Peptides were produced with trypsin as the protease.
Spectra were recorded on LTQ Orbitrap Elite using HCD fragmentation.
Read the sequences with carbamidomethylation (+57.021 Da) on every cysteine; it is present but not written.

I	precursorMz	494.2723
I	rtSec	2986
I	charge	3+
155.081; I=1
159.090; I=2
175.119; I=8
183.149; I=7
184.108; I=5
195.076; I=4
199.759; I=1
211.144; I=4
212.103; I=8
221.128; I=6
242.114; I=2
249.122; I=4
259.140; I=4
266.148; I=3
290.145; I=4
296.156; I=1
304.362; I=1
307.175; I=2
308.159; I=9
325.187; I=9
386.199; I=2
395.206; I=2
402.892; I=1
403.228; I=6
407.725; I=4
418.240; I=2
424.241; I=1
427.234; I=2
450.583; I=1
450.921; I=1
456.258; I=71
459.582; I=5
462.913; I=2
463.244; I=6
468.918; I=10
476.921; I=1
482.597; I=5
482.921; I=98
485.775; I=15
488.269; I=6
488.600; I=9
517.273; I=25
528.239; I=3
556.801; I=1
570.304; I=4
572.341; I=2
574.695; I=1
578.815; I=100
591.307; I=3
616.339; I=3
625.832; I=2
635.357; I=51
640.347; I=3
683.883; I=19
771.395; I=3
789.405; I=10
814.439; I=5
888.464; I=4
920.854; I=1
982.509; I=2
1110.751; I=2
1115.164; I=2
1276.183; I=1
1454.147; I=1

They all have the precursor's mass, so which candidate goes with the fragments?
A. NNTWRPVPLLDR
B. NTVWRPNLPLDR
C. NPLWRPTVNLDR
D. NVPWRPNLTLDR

Answer: C (NPLWRPTVNLDR). Per candidate, the matched b and y ions number 4 for A, 4 for B, 14 for C and 4 for D.

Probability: 0.99
Peak assignments: 159.090 (immonium W), 175.119 (y1), 183.149 (int PL-28), 184.108 (a2), 195.076 (b2-17), 211.144 (int PL), 212.103 (b2), 259.140 (y4^2), 290.145 (y2), 307.175 (b3-18), 308.159 (b3-17), 325.187 (b3), 386.199 (y3-17), 403.228 (y3), 407.725 (y7^2), 456.258 (y11^3), 485.775 (y8^2), 488.269 (precursor-18^3), 488.600 (precursor-17^3), 517.273 (y4), 570.304 (y9-17^2), 578.815 (y9^2), 616.339 (y5), 635.357 (y10^2), 683.883 (y11^2), 814.439 (y7)